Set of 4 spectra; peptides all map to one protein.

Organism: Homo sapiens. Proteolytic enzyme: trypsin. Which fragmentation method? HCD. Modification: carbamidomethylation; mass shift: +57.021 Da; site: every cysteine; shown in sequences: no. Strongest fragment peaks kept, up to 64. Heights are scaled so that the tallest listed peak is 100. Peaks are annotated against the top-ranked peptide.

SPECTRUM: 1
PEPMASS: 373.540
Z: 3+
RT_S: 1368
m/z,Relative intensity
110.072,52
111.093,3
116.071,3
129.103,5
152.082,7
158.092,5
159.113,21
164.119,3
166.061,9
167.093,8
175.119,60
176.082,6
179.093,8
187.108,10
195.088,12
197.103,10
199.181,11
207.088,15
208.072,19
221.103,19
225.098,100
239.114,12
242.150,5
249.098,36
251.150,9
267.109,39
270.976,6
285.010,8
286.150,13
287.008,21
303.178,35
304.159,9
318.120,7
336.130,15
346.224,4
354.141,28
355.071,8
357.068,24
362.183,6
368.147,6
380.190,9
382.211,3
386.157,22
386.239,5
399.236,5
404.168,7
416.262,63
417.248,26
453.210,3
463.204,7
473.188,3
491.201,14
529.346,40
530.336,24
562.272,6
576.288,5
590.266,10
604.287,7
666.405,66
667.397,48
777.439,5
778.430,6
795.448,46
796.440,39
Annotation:
666.405 → y5+
416.262 → y3+
175.119 → y1+
110.072 → imm H
795.448 → y6+
529.346 → y4+
303.178 → y2+
354.141 → internal SHE
386.157 → internal HEH-H2O
159.113 → a2+
336.130 → internal SHE-H2O
491.201 → internal SHEH
286.150 → y2-NH3+
187.108 → b2+
590.266 → b5+
380.190 → internal EHL
404.168 → internal HEH
362.183 → internal EHL-H2O
562.272 → a5+
777.439 → y6-H2O+
158.092 → y1-NH3+
399.236 → y3-NH3+
453.210 → b4+
Top hit: VSHEHLLQR (near certain, 99%)

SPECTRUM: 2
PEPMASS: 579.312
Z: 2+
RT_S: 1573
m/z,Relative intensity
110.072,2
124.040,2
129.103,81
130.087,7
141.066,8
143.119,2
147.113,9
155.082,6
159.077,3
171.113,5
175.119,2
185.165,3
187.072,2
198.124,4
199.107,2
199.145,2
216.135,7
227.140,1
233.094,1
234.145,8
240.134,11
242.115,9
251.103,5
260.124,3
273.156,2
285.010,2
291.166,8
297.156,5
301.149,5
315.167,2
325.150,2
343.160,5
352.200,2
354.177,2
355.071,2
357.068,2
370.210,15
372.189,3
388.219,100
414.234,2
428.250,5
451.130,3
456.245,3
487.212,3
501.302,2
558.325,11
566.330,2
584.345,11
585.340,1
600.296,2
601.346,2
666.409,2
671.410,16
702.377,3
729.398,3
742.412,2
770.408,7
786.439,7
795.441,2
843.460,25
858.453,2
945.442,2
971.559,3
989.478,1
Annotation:
388.219 → y4+
129.103 → y1-H2O+
843.460 → y9+
671.410 → y7+
370.210 → y4-H2O+
558.325 → y6+
147.113 → y1+
242.115 → internal PGS
234.145 → y2+
291.166 → y3+
770.408 → b8+
130.087 → y1-NH3+
786.439 → y8+
216.135 → y2-H2O+
155.082 → internal PG
171.113 → internal LG
343.160 → internal GDLG
301.149 → internal KGD
297.156 → b3-H2O+
159.077 → a2+
487.212 → b5+
372.189 → b4+
971.559 → y10+
501.302 → y5+
143.119 → internal LG-CO
600.296 → b6+
354.177 → b4-H2O+
187.072 → b2+
414.234 → internal KGDL
742.412 → a8+
273.156 → y3-H2O+
315.167 → b3+
Top hit: GEKGDLGLPGSK (near certain, 99%)

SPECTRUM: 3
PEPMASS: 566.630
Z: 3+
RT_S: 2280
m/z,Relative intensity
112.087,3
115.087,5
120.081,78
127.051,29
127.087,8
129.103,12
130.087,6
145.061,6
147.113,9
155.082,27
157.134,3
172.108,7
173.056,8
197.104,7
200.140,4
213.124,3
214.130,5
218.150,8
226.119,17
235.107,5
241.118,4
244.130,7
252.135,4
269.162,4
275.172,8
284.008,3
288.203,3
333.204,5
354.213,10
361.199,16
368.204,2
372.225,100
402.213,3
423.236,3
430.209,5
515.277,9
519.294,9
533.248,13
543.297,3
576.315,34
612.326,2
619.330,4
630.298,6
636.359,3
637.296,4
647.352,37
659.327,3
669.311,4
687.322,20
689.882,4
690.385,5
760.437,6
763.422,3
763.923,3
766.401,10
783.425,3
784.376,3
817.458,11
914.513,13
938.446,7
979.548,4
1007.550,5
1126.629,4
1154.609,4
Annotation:
372.225 → y4+
120.081 → imm F
647.352 → y7+
576.315 → y6+
155.082 → internal PG
687.322 → b7+
226.119 → internal PGA
361.199 → internal FGR
533.248 → b5+
914.513 → y10+
129.103 → y1-H2O+
817.458 → y9+
354.213 → y4-H2O+
519.294 → y5+
147.113 → y1+
127.087 → internal PG-CO
275.172 → y3+
173.056 → b2+
218.150 → y2+
938.446 → b10+
630.298 → b6+
760.437 → y8+
130.087 → y1-NH3+
145.061 → a2+
214.130 → internal GR
690.385 → y15++ M+1
252.135 → internal PGP
689.882 → y15++
669.311 → b7-H2O+
200.140 → y2-H2O+
784.376 → b8+
543.297 → internal PGLAGF
112.087 → imm R-NH3
659.327 → a7+
763.923 → y16++ M+1
763.422 → y16++
368.204 → internal GRPG
Top hit: GDFGRPGPPGLAGFPGAK (near certain, 99%)

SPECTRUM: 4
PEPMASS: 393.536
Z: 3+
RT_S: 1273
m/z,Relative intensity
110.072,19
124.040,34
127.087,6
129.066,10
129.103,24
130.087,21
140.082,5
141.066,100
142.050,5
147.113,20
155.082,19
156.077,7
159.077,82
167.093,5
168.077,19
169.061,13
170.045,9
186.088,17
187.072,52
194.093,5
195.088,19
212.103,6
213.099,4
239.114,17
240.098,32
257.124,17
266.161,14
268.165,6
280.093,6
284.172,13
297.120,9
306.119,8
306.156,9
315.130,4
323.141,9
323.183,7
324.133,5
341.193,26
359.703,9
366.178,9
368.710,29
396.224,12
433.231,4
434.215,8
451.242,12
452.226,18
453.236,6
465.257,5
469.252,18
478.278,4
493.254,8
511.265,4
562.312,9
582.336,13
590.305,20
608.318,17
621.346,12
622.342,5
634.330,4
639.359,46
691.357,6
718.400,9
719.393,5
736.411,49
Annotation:
159.077 → a2+
187.072 → b2+
736.411 → y7+
639.359 → y6+
368.710 → y7++
341.193 → y3+
129.103 → y1-H2O+
130.087 → y1-NH3+
590.305 → internal PGLQGH
147.113 → y1+
110.072 → imm H
155.082 → internal PG
195.088 → internal GH
452.226 → y4-NH3+
469.252 → y4+
186.088 → internal QG
257.124 → internal QGA
266.161 → y2-H2O+
582.336 → y5+
169.061 → b2-H2O+
284.172 → y2+
396.224 → internal PGLQ
451.242 → y4-H2O+
129.066 → internal GA
297.120 → b3-H2O+
323.183 → y3-H2O+
268.165 → internal PGL
127.087 → internal PG-CO
167.093 → internal GH-CO
315.130 → b3+
Top hit: GEQGAPGLQGHK (near certain, 99%)

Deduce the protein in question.
Macrophage receptor MARCO (MARCO, Q9UEW3).

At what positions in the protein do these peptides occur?
VSHEHLLQR (125-133), GEQGAPGLQGHK (148-159), GEKGDLGLPGSK (247-258), GDFGRPGPPGLAGFPGAK (280-297).

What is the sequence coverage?
51 of 520 residues (10%).